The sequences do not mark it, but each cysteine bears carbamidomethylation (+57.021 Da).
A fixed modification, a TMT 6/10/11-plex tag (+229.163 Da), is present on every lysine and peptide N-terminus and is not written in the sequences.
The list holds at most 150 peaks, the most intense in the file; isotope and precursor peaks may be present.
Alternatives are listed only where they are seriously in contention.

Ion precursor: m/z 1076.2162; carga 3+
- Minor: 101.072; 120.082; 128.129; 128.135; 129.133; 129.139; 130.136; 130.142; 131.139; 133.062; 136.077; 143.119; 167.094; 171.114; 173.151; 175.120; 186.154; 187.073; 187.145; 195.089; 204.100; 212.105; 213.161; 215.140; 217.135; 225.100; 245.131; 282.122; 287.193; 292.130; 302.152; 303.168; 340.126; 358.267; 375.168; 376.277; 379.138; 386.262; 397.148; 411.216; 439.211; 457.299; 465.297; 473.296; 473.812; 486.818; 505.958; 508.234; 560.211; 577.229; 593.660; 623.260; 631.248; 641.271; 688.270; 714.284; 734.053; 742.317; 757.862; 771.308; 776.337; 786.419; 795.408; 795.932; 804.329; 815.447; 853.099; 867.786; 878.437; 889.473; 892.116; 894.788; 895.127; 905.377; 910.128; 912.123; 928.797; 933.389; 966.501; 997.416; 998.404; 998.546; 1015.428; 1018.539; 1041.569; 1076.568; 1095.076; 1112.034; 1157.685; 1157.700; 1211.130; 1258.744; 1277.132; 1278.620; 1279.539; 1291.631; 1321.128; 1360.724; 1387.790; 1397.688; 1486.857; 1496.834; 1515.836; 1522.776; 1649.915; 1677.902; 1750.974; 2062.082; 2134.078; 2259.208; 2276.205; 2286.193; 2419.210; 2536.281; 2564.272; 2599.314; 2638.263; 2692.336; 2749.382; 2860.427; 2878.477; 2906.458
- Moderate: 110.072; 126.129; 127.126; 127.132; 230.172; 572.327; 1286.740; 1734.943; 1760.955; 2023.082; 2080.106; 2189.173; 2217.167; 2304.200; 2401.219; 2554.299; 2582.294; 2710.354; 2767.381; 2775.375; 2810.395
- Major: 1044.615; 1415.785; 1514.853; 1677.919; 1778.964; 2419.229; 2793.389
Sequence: GVADKDIEEVYTPFGHSDYQTIVAN
How sure: very strong, 99%
Next best: -
Modifications: only the fixed ones | Elemental formula: C139[13C]8H222N32[15N]2O47 | Monoisotopic mass: 3225.6236 Da | Observed mass: 3225.627 Da
Explained peaks: imm. Q (101.07); imm. H (110.07); imm. F (120.08); tag reporter (126.13); tag reporter (127.13); tag reporter (127.13); tag reporter (128.13); tag reporter (128.14); tag reporter (129.13); tag reporter (129.14); tag reporter (130.14); tag reporter (130.14); tag reporter (131.14); y1 (133.06); imm. Y (136.08); int(VA-CO) (143.12); int(GH-CO) (167.09); int(VA) (171.11); y2-NH3 (187.07); int(TI-CO) (187.15); int(GH) (195.09); y2 (204.10); int(IV) (213.16); int(TI) (215.14); int(PF-CO) (217.14); int(HS) (225.10); tag ion (230.17); int(PF) (245.13); int(GHS) (282.12); b1 (287.19); int(YQ) (292.13); int(PFG) (302.15); y3 (303.17); int(HSD) (340.13); a2 (358.27); b2 (386.26); int(GHSD) (397.15); int(PFGH) (439.21); b3 (457.30); b5 2+ (465.30); int(DK) (473.30); b4 (572.33); int(PFGHSD) (641.27); b6 (1044.62); b7 (1157.70); a8 (1258.74); b8 (1286.74); a9 (1387.79); b21-NH3 2+ (1397.69); b9 (1415.79); a10 (1486.86); b10-H2O (1496.83); b10 (1514.85); a11 (1649.92); b11 (1677.92); a12 (1750.97); b12-H2O (1760.96); b12 (1778.96); b14 (2023.08); b15-H2O (2062.08); b15 (2080.11); a16 (2189.17); b16 (2217.17); a17 (2276.21); b17-H2O (2286.19); b17 (2304.20); b18-H2O (2401.22); b18 (2419.21); a19 (2554.30); b19-H2O (2564.27); b19 (2582.29); b20-H2O (2692.34); b20 (2710.35); b21-H2O (2793.39); b22-H2O (2906.46)

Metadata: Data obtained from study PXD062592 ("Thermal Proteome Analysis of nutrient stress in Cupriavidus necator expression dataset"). The sample comes from Cupriavidus necator H16. Sample conditions: strain: H16; material: cells. The protease here was trypsin. Acquired on Q Exactive. Note that fragments of known charge are reported as if singly charged.